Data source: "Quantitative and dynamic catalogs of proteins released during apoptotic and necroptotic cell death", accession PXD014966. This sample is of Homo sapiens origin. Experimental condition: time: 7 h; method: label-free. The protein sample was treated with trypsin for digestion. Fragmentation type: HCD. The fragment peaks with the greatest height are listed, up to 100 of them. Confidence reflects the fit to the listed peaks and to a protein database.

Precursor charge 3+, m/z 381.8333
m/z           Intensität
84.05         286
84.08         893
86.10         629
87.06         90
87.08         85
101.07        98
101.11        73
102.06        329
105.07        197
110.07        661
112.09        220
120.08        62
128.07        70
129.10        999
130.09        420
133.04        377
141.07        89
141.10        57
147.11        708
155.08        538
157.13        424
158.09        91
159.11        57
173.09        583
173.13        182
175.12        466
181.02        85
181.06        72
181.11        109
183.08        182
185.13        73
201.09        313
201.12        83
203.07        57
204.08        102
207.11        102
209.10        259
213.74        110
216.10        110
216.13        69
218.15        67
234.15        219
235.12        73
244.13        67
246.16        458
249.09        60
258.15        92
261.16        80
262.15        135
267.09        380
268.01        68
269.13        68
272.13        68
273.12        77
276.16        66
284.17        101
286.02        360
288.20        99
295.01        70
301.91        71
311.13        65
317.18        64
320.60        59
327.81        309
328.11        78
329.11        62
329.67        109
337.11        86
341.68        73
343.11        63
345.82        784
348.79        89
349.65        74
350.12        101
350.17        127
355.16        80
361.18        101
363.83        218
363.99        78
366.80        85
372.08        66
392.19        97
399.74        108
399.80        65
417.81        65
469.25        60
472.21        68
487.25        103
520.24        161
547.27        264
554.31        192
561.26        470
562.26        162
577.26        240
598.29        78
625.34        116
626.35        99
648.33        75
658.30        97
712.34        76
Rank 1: EAC[Carbamidomethyl]ANENAHK
Estimated probability: 99%
Other possibilities: none
Mods: carbamidomethylation on C3
Elemental formula: C44H70N16O18S
Theoretical neutral mass: 1142.4775 Da
Share of listed intensity explained: 35%
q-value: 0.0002
Protein match: RNA-binding protein FXR1 (FXR1, P51114)
Species: Homo sapiens
Neutral mass: 1142.478 Da
Stretches of unproven order: E1-A2, N7-A8
Assigned peaks: 84.05: immonium E-H2O, 84.08: immonium K-NH3, 87.06: immonium N, 101.11: immonium K, 102.06: a1, 110.07: immonium H, 129.10: y1-H2O, 130.09: y1-NH3, 133.04: immonium C(cam), 147.11: y1, 173.09: a2, 183.08: b2-H2O, 201.09: b2, 284.17: y2, 343.11: b3-H2O, 392.19: y7++, 469.25: y4, 472.21: y8++, 598.29: y5, 712.34: y6